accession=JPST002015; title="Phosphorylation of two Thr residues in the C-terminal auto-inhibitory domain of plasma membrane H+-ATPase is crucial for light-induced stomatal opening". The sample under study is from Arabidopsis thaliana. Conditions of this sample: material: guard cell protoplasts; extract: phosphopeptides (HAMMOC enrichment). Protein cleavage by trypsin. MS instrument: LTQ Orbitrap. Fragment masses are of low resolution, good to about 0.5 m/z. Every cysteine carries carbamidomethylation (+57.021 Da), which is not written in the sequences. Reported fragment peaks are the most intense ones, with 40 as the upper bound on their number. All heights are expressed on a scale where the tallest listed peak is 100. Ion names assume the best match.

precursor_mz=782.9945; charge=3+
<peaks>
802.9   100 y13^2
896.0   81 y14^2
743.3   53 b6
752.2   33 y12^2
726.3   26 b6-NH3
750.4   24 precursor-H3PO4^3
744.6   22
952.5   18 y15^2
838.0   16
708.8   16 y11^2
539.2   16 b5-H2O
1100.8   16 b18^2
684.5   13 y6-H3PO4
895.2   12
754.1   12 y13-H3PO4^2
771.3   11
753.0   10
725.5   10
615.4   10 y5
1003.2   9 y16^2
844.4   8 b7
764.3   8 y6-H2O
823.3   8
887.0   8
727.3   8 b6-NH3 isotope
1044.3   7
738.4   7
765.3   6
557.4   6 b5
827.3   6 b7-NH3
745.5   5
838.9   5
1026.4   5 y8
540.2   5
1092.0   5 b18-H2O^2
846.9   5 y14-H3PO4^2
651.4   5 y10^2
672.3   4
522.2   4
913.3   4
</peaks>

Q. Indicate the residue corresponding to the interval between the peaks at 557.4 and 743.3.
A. They sit 185.9 apart, and that matches tryptophan (W) (residue mass 186.1).

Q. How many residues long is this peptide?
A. 19 amino acid residues.

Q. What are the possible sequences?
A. DNLTLWTSDM[Oxidation]QDES[Phospho]PEEIK
Confidence in the match: secure, 98%

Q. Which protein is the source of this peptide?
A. 14-3-3-like protein GF14 phi (GRF4, P46077), residues 235 to 253; it is shared, with other genes numbering 2.

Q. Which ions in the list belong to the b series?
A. b5, b6, b7 and b18.

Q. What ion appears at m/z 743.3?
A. m/z 743.3 corresponds to b6, i.e. the first 6 residues (DNLTLW), charge 1+.